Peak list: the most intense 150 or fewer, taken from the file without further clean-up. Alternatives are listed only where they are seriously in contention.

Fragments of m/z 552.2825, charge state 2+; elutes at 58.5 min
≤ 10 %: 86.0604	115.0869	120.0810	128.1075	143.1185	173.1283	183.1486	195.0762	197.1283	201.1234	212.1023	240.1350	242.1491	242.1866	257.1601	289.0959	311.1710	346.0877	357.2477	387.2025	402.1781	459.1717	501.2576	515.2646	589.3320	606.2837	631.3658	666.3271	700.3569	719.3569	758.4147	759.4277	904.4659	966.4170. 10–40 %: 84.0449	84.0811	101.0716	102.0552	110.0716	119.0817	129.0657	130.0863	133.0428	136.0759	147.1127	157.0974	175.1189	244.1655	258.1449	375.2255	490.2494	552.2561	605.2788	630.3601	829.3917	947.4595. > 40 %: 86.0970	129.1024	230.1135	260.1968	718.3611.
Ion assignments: 129.10 [a2], 718.36 [y6], 260.20 [y2], 86.10 [immonium L/I], 230.11 [int. TQ], 147.11 [y1], 490.25 [y4], 101.07 [immonium Q], 157.10 [b2], 605.28 [y5], 84.08 [immonium K-NH3], 375.23 [y3], 947.46 [y8], 84.04 [immonium Q-NH3], 130.09 [y1-NH3], 829.39 [y7-NH3], 258.14 [b3], 240.14 [b3-H2O], 212.10 [int. TQ-H2O], 201.12 [int. VT], 346.09 [int. DN(deam)D], 606.28 [y5 M+1], 173.13 [int. VT-CO], 459.17 [int. IDN(deam)D], 700.36 [y6-H2O], 242.19 [y2-H2O], 515.26 [y9-NH3++], 242.15 [int. QI]
Candidates:
  GVTQIDN(deam)DLK (prob. 99%)
Formula: C46H78N12O19; Bond coverage: 8 of 9; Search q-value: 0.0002; Protein match: V-type proton ATPase subunit C 1 (Atp6v1c1, Q9Z1G3); Residues: 128-137; Species: Mus musculus; Observed mass: 1102.550 Da; Stretches of unproven order: G1-V2

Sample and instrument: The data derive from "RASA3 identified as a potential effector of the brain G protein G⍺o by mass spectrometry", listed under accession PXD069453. Source organism: Mus musculus. The sample: material: whole brain lysate immunoprecipitate; treatment: control IgG IP; extract: gel plug in-gel tryptic digest. The peptides result from digestion with trypsin. MS/MS acquired on Q Exactive Plus.